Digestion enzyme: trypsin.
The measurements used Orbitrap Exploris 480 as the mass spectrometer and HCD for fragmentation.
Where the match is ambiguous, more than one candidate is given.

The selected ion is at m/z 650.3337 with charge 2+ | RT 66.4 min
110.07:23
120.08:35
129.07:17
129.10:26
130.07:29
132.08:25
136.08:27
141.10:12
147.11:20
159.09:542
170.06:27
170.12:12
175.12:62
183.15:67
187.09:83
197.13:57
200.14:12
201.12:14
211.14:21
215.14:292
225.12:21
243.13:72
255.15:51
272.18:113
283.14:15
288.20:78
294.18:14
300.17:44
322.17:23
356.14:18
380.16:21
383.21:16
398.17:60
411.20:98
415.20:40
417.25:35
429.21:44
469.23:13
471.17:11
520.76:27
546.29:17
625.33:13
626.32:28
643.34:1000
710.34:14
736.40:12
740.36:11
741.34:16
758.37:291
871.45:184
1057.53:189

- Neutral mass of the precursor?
  Result 1298.653 Da; calc: (m/z − 1.00728) × 2.

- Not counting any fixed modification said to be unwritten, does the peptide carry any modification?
  Negative.

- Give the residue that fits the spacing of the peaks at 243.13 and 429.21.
  The step is 186.08; tryptophan (W) has residue mass 186.08 and matches it.

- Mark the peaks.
  175.12 (y1 +R), 288.20 (y2 +L), 417.25 (y3 +E), 546.29 (y4 +E), 643.34 (y5 +P), 322.17 (y5^2+), 758.37 (y6 +D), 871.45 (y7 +L), 1057.53 (y8 +W), 243.13 (b2 +EI), 429.21 (b3 +W), 625.33 (y5-18), 626.32 (y5-17), 740.36 (y6-18), 741.34 (y6-17), 520.76 (y8-17^2+), 225.12 (b2-18), 411.20 (b3-18), 215.14 (a2), 272.18 (internal-IW-28), 300.17 (internal-IW), 356.14 (internal-PEE), 415.20 (internal-WLD), 469.23 (internal-PEEL), 471.17 (internal-DPEE), 159.09 (immonium W)

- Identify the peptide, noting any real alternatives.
  EIWLDPEELR
Reliability: secure, 99%
Runners-up: nothing close

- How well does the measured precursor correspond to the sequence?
  Since the calculated m/z is 650.3326, the error works out to +1.7 ppm.

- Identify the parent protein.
  Uncharacterized protein (GQ588_02555, A0A857DGD7), residues 8 to 17.

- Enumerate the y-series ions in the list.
  y1, y2, y3, y4, y5, y6, y7 and y8.